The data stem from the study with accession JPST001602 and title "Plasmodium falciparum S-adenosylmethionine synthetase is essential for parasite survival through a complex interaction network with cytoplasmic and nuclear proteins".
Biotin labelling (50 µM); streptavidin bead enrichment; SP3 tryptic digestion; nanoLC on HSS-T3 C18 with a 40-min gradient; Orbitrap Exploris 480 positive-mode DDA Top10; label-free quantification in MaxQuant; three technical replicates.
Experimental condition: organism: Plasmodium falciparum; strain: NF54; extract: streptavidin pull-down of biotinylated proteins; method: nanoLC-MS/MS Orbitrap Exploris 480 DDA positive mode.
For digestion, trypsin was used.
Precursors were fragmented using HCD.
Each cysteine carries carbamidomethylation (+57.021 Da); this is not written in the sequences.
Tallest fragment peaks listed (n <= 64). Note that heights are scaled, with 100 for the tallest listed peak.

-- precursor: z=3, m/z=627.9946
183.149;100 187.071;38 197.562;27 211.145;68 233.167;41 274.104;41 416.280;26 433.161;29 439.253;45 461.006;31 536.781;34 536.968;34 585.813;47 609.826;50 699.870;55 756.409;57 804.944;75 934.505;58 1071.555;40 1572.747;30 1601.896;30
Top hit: SGEPLIDVHDLISDMIK
How sure: 0.90
Chemical formula: C82H136N20O28S
Precursor mass error: +3.5 ppm
Share of listed intensity explained: 44%
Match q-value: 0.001
Peptide ends: one end was not made by the enzyme
Residues the ladder does not order: S1-E3, I6-D7, D10-K17
Peaks accounted for: 274.104 -> b3, 439.253 -> internal PLID, 585.813 -> y10(2+), 699.870 -> y12(2+), 756.409 -> y13(2+), 804.944 -> y14(2+), 934.505 -> y8, 1071.555 -> y9